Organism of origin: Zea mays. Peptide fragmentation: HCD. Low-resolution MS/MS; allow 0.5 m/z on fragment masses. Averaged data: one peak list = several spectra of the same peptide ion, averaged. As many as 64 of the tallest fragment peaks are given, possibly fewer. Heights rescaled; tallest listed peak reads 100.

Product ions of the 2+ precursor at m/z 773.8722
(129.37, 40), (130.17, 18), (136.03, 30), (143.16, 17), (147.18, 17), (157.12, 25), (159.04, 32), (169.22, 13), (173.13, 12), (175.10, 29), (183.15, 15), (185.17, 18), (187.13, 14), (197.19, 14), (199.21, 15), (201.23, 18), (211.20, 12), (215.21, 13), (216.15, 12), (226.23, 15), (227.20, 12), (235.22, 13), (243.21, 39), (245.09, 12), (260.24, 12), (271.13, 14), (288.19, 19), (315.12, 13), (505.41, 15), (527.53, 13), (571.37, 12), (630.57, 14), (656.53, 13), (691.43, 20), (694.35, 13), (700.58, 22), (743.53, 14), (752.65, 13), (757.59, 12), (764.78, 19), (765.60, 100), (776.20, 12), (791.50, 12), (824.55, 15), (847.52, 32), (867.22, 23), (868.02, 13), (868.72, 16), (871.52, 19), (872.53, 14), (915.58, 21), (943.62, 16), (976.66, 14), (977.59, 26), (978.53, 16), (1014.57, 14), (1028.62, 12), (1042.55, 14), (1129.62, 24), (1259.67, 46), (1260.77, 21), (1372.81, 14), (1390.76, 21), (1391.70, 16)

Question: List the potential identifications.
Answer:
  RMPWEGWVSWGR [99%]

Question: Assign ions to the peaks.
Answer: 129.37 a1; 157.12 y1-H2O; 159.04 Imm-W; 175.10 y1; 215.21 y2-NH3; 260.24 a2; 271.13 b2-NH3; 288.19 b2; 505.41 y4; 571.37 b4; 630.57 y10++; 847.52 y7; 943.62 b7; 976.66 y8; 1014.57 a8; 1042.55 b8; 1129.62 b9; 1259.67 y10; 1260.77 y10 iso1; 1372.81 b11; 1390.76 y11; 1391.70 y11 iso1

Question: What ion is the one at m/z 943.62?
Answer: Ion b7 is the peak at m/z 943.62: the first 7 residues (RMPWEGW), charge 1+.

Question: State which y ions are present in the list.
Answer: y1, y4, y7, y8, y10 and y11.

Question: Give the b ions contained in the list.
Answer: b2, b4, b7, b8, b9 and b11.